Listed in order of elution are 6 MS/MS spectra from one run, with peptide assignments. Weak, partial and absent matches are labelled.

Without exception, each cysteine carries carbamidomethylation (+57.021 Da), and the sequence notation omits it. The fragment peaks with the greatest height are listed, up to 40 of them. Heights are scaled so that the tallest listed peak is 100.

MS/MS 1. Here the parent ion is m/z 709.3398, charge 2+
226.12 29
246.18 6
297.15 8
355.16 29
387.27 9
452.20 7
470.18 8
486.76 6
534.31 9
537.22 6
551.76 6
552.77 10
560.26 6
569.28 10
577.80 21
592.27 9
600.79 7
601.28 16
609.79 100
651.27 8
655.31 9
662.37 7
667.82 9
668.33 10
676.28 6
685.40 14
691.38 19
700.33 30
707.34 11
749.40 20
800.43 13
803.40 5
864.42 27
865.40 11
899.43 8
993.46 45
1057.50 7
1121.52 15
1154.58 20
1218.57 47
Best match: QAPQEDSQM[+15.9949]LVR (confidence 50%) / QAPQEDSQM[+15.9949]IVR (confidence 50%)
Mass alone cannot separate the I and L versions.
Marked peaks (first sequence): int(PQ) 226.12, b(3) 297.15, int(PQE) 355.16, y(3) 387.27, int(PQED) 470.18, y(4) 534.31, b(5)-NH3 537.22, y(10)-CH4SO²⁺ 577.80, y(10)-H2O²⁺ 600.79, y(10)-NH3²⁺ 601.28, y(10)²⁺ 609.79, b(6)-H2O 651.27, y(5) 662.37, y(6)-CH4SO 685.40, parent-H2O²⁺ 700.33, y(6) 749.40, y(7)-CH4SO 800.43, y(7) 864.42, y(8) 993.46, y(9) 1121.52, y(10)-CH4SO 1154.58, y(10) 1218.57

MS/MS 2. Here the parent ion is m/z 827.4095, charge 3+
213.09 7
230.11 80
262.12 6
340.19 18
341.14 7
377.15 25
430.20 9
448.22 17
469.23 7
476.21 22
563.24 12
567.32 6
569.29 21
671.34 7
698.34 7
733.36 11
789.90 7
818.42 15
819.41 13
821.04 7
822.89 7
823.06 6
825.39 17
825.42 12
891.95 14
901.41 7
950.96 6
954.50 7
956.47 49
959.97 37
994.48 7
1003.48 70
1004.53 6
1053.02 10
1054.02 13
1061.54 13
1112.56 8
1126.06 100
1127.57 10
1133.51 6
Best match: HVLHVHQTEESPALGFEPLEPN (confidence 90%)
Protein match: DNA replication licensing factor MCM7 (MCM7, P43299) | Specificity: one end was not made by the enzyme | Residues whose order the peaks leave open: H1-A13, P18-L19, P21-N22
Marked peaks: y(2)-NH3 213.09, y(2) 230.11, int(EPL) 340.19, y(3)-H2O 341.14, int(EPLE) 469.23, y(5) 569.29, y(6) 698.34, b(13)²⁺ 733.36, b(14)²⁺ 789.90, b(15)²⁺ 818.42, b(16)²⁺ 891.95, b(17)²⁺ 956.47, b(19)-NH3²⁺ 1053.02, b(19)²⁺ 1061.54, b(20)²⁺ 1126.06

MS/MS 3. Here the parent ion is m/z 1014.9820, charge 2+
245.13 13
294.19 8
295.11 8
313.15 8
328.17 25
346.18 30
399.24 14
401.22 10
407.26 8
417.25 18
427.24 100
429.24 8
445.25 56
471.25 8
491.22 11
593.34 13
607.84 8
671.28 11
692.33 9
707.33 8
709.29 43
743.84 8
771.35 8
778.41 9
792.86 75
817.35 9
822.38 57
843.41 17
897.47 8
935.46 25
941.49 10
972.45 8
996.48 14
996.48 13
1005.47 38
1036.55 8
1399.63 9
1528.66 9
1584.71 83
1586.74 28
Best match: LMTVPSDSTTGSSGN[+0.9840]WLFK (confidence 85%)
Protein match: 26S proteasome non-ATPase regulatory subunit 2 homolog A (RPN1A, Q9SIV2) | Residues whose order the peaks leave open: L1-M2, P5-T10, G11-N15, L17-K19
Marked peaks: b(2) 245.13, b(3)-H2O 328.17, b(3) 346.18, y(3) 407.26, a(4) 417.25, b(4)-H2O 427.24, b(4) 445.25, y(4) 593.34, y(15)²⁺ 792.86, y(9) 996.48, y(15) 1584.71

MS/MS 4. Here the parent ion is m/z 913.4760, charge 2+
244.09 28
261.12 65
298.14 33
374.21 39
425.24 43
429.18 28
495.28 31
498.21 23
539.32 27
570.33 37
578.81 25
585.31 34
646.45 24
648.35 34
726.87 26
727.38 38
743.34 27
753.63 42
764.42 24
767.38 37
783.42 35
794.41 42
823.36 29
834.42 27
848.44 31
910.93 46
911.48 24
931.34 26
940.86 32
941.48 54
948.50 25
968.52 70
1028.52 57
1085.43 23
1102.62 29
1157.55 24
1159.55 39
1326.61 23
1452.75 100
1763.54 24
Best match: [+26.0157]-AYLPVVESFGFSSQLR (confidence 40%)
Marked peaks: b(2) 261.12, b(3) 374.21, int(PVVE) 425.24, b(5) 570.33, y(13)²⁺ 726.87, y(13)²⁺ iso1 727.38, y(14)²⁺ 783.42, y(7) 794.41, y(8) 941.48, y(9) 1028.52, y(10) 1157.55, y(13) 1452.75

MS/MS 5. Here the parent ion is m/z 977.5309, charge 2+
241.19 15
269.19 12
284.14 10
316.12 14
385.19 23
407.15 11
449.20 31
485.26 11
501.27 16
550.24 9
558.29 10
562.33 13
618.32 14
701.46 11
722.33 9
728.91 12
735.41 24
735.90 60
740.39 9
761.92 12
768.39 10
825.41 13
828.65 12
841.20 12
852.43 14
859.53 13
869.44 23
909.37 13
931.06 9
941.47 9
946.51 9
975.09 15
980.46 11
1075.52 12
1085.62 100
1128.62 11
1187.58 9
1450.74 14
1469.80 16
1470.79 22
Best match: [+42.0106]-LLSEPWTPESGLVTAALK (confidence 40%)
Marked peaks: a(2) 241.19, b(2) 269.19, int(PWT) 385.19, b(4) 485.26, y(14)²⁺ 735.41, b(6) 768.39, y(9) 859.53, b(7) 869.44, y(11) 1085.62, y(14) 1469.80

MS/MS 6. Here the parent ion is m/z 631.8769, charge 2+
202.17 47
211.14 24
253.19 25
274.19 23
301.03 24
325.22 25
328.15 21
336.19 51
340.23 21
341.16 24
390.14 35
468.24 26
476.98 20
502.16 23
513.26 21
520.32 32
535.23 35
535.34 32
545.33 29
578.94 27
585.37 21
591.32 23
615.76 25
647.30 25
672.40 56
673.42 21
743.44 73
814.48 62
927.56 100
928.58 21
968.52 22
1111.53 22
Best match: unassigned

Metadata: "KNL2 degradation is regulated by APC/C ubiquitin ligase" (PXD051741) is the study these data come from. The sample material stems from Arabidopsis thaliana. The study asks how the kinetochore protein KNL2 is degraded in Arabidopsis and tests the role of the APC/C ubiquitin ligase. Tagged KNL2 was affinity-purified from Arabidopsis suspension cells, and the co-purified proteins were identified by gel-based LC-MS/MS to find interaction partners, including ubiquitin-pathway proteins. Protease for the digest: trypsin. Instrument used: maXis.